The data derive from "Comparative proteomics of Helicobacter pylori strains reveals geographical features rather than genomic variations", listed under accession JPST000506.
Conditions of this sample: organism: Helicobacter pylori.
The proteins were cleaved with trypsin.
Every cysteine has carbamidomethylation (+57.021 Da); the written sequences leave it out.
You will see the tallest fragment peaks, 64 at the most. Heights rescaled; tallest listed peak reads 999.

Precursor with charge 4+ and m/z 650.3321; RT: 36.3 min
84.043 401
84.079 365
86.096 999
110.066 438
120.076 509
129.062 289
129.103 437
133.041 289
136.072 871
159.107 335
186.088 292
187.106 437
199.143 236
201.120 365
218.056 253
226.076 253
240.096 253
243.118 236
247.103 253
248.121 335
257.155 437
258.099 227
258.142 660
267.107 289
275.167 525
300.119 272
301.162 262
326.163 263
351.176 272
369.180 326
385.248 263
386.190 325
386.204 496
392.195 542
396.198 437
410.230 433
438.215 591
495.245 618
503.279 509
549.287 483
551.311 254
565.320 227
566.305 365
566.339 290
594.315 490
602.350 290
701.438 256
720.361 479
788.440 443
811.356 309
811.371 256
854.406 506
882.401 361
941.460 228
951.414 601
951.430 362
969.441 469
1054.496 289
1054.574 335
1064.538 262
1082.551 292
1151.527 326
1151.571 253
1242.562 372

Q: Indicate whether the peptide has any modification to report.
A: The answer is no.

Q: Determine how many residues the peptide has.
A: 26 residues.

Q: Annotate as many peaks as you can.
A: 275.167 -> y2+ +QK | 503.279 -> y4+ +VE | 602.350 -> y5+ +V | 788.440 -> y7+ +SV | 301.162 -> b3+ +RSG | 438.215 -> b4+ +H | 495.245 -> b5+ +G | 248.121 -> b5++ | 594.315 -> b6+ +V | 326.163 -> b7++ +G | 811.356 -> b8+ +C | 882.401 -> b9+ +A | 969.441 -> b10+ +S | 1242.562 -> b12+ +LC | 129.103 -> y1-H2O+ | 258.142 -> y2-NH3+ | 386.204 -> y3-H2O+ | 951.414 -> b10-H2O+ | 854.406 -> a9+ | 351.176 -> int(GHGV) | 84.043 -> imm(E-H2O) | 86.096 -> imm(L/I) | 133.041 -> imm(C(cam))

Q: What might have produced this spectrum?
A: RSGHGVGCASLCVGGGQGLSVVVEQK
How sure: 99%
Next best: -

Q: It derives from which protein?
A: Acetyl-CoA acetyltransferase (AM496_06890, A0ABD4B4R1, Helicobacter pylori), residues 366 to 391 (shared; other genes: 29).

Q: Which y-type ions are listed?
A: y2, y4, y5 and y7.

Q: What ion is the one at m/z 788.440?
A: Peak m/z 788.440 -> y7+: the last 7 residues (SVVVEQK), charge 1+.

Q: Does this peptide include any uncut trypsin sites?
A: The enzyme failed to cut after R1, giving a count of 1.